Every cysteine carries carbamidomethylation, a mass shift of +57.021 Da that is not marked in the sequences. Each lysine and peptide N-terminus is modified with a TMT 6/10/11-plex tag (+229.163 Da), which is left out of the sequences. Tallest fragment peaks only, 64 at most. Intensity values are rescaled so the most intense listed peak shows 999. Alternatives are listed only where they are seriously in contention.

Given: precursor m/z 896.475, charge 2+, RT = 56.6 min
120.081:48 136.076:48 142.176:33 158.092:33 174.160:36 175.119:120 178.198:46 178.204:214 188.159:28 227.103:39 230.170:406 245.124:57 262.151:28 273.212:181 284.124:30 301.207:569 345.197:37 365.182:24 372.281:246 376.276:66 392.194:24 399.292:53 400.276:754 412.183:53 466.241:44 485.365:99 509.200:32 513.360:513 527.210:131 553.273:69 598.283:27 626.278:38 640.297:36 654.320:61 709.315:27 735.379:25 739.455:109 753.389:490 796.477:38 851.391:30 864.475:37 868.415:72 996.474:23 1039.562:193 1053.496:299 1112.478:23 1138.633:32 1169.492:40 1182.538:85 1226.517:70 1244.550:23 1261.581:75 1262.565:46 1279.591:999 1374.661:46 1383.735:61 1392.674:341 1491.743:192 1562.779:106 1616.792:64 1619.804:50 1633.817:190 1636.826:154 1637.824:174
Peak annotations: 175.12 -> y1 +R | 262.15 -> y2 +S | 466.24 -> y4 +GF | 553.27 -> y5 +S | 654.32 -> y6 +T | 753.39 -> y7 +V | 868.42 -> y8 +D | 996.47 -> y9 +Q | 1053.50 -> y10 +G | 1182.54 -> y11 +E | 1279.59 -> y12 +P | 640.30 -> y12++ | 1392.67 -> y13 +L | 1491.74 -> y14 +V | 301.21 -> b1 +A | 400.28 -> b2 +V | 513.36 -> b3 +L | 739.46 -> b5 +PE | 796.48 -> b6 +G | 1039.56 -> b8 +QD | 1138.63 -> b9 +V | 1383.74 -> b12 +TSG | 158.09 -> y1-NH3 | 245.12 -> y2-NH3 | 392.19 -> y3-NH3 | 735.38 -> y7-H2O | 851.39 -> y8-NH3 | 1261.58 -> y12-H2O | 1262.57 -> y12-NH3 | 1374.66 -> y13-H2O | 273.21 -> a1 | 372.28 -> a2 | 485.37 -> a3 | 227.10 -> int. PE | 284.12 -> int. PEG | 412.18 -> int. PEGQ | 527.21 -> int. PEGQD | 626.28 -> int. PEGQDV | 120.08 -> F immonium | 230.17 -> tag ion
Candidate sequences: {"AVLPEGQDVTSGFSR": 0.99}
Molecular formula: C75[13C]4H127N20[15N]O26 | Theoretical neutral mass: 1790.9366 Da | Explained intensity: 81% | Cleavages seen: 14 of 14 | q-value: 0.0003 | From protein: tRNA (guanine(37)-N(1))-methyltransferase (Trmt5, Q9D0C4) | Measured neutral mass: 1790.935 Da | Order not shown by the fragments: none

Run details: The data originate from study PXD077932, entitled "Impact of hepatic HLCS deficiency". organism=Mus musculus. Sample conditions: run type: fraction series; material: liver; genotype: Hlcs floxed; time: 24 h fasted; tmt mix: eGFP-injected control and iCre-injected Hlcs liver knockout; fraction: 14. Protease used: trypsin. Instrument = Orbitrap Fusion Lumos; fragmentation = HCD.